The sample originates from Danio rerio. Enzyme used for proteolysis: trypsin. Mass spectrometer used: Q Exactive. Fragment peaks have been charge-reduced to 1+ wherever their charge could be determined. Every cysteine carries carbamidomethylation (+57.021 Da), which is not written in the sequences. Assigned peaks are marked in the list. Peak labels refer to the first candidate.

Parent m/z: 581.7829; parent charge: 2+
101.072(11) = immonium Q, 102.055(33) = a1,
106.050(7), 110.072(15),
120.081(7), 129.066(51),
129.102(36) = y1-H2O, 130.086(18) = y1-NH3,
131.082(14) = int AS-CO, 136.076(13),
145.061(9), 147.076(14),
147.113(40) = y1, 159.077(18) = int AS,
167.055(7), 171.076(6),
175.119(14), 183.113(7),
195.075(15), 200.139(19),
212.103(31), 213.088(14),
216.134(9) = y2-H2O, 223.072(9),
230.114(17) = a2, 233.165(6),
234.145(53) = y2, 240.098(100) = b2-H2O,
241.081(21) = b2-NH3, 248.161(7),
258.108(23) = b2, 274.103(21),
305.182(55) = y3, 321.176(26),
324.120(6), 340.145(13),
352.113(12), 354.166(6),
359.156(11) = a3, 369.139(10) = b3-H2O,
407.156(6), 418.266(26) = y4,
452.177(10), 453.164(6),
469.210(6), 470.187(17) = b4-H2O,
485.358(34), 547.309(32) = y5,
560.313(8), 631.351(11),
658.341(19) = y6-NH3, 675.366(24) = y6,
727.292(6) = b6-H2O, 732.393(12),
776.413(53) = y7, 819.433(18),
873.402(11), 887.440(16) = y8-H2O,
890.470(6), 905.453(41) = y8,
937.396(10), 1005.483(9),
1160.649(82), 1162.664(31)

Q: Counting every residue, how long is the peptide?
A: Residues: 10.

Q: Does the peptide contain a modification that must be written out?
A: Modifications to report: none.

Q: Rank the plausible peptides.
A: EQETQELASK
Confidence in the match: 0.99

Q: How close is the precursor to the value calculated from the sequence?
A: The deviation from the calculated m/z of 581.7829 is -0.1 ppm.

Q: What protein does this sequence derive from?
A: Transcriptional regulator protein Pur-beta (purb, Q6PHK6), residues 23 to 32.